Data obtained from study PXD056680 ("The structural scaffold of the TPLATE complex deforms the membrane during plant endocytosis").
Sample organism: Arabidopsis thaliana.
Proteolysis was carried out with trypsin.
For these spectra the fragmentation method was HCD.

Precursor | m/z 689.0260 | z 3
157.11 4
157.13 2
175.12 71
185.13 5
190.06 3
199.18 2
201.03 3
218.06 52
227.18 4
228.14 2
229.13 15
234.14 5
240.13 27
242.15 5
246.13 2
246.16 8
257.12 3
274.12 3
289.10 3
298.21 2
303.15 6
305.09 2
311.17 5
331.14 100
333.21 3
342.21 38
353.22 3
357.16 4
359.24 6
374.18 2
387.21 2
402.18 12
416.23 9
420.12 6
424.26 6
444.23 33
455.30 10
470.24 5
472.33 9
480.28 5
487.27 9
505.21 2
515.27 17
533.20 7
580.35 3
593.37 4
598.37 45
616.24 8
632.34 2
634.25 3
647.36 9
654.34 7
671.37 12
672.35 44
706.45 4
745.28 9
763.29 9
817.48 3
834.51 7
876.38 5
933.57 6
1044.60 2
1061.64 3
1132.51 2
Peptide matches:
1) [Carbamidomethyl]-C[Carbamidomethyl]SDLTELQQVQILFVSK (confidence 90%)
Bond coverage: 15 of 16
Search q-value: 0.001
Assignments: 218.06 [b1], 745.28 [b6-H2O], 763.29 [b6], 616.24 [b5-H2O], 533.20 [b4], 834.51 [y7], 420.12 [b3], 933.57 [y8], 234.14 [y2], 876.38 [b7], 480.28 [y4], 706.45 [y6], 593.37 [y5], 190.06 [a1], 1061.64 [y9], 634.25 [b5], 333.21 [y3], 817.48 [y7-NH3], 305.09 [b2], 505.21 [a4]